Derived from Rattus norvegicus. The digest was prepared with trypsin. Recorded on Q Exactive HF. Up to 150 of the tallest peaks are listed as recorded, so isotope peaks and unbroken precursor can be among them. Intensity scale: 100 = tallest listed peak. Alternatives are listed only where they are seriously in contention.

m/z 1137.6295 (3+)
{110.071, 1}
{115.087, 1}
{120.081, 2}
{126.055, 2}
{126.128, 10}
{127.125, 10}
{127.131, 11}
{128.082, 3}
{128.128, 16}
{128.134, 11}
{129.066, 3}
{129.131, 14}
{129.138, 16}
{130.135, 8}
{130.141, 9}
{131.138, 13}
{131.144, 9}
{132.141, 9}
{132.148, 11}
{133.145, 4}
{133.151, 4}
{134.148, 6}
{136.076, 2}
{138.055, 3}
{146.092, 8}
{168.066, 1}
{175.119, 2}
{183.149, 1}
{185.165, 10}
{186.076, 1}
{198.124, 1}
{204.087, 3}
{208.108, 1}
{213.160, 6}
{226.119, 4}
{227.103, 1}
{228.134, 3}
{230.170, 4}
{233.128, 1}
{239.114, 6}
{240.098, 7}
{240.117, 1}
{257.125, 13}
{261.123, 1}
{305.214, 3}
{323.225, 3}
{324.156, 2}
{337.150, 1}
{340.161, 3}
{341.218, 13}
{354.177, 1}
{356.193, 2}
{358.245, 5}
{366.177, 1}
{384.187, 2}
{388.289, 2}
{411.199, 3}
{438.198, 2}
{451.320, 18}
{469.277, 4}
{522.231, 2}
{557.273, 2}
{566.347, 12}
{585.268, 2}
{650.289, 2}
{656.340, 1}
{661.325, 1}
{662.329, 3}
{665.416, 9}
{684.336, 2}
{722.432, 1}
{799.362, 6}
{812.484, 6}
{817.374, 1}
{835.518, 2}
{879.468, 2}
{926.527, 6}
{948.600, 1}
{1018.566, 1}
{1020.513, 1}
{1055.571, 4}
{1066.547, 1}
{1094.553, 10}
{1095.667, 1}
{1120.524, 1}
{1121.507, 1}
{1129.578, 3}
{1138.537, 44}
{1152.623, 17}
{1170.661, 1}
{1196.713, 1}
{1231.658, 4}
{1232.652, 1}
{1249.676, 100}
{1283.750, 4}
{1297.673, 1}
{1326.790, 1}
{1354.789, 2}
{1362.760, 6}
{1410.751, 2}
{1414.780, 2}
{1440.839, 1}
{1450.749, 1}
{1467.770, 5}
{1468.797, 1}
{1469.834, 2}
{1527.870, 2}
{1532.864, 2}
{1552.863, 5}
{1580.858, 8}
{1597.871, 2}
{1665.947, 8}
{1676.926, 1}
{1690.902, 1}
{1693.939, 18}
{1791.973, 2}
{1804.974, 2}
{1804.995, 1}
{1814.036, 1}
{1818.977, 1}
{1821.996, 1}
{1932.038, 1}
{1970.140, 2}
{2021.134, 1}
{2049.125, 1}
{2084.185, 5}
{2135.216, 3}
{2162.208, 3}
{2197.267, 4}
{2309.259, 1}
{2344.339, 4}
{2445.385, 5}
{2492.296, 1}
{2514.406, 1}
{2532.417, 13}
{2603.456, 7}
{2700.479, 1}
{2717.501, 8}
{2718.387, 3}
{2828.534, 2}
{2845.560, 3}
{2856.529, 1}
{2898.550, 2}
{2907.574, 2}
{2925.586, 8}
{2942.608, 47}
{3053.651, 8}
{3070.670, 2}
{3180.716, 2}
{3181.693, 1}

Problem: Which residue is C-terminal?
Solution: Residue: lysine (K).

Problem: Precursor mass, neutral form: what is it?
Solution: The neutral mass is 3409.867 Da, from (m/z − 1.00728) × 3.

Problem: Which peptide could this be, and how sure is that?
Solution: LVQQPQNASTFINRPALGILPPENFVDK[+304.2071] (0.99)

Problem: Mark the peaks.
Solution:
m/z 451.320: y(1)
m/z 566.347: y(2)
m/z 665.416: y(3)
m/z 812.484: y(4)
m/z 926.527: y(5)
m/z 1055.571: y(6)
m/z 1152.623: y(7)
m/z 1249.676: y(8)
m/z 1362.760: y(9)
m/z 1532.864: y(11)
m/z 1814.036: y(14)
m/z 1970.140: y(15)
m/z 2084.185: y(16)
m/z 2197.267: y(17)
m/z 2344.339: y(18)
m/z 2445.385: y(19)
m/z 2532.417: y(20)
m/z 2603.456: y(21)
m/z 2717.501: y(22)
m/z 2942.608: y(24)
m/z 3070.670: y(25)
m/z 213.160: b(2)
m/z 341.218: b(3)
m/z 469.277: b(4)
m/z 879.468: b(8)
m/z 2049.125: b(19)
m/z 2162.208: b(20)
m/z 2845.560: b(26)
m/z 1231.658: y(8)-H2O
m/z 2514.406: y(20)-H2O
m/z 2700.479: y(22)-NH3
m/z 2925.586: y(24)-NH3
m/z 3053.651: y(25)-NH3
m/z 3180.716: y(26)-H2O
m/z 2828.534: b(26)-NH3
m/z 185.165: a(2)
m/z 2021.134: a(19)
m/z 198.124: internal QP-CO
m/z 226.119: internal QP
m/z 227.103: internal PE
m/z 228.134: internal VQ
m/z 257.125: internal QQ
m/z 324.156: internal PPE
m/z 340.161: internal PQN
m/z 354.177: internal QQP
m/z 356.193: internal VQQ
m/z 411.199: internal PQNA
m/z 438.198: internal PPEN
m/z 585.268: internal PPENF
m/z 684.336: internal PPENFV
m/z 120.081: immonium F
m/z 305.214: intact tag
m/z 126.128: reporter ion
m/z 127.125: reporter ion
m/z 127.131: reporter ion
m/z 128.128: reporter ion
m/z 128.134: reporter ion
m/z 129.131: reporter ion
m/z 129.138: reporter ion
m/z 130.135: reporter ion
m/z 130.141: reporter ion
m/z 131.138: reporter ion
m/z 131.144: reporter ion
m/z 132.141: reporter ion
m/z 132.148: reporter ion
m/z 133.145: reporter ion
m/z 133.151: reporter ion
m/z 134.148: reporter ion
m/z 1232.652: y(8)-H2O isotope

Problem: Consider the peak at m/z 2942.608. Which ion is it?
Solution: m/z: 2942.608 | Ion: y(24) | Description: the last 24 residues (PQNASTFINRPALGILPPENFVDK), charge 1+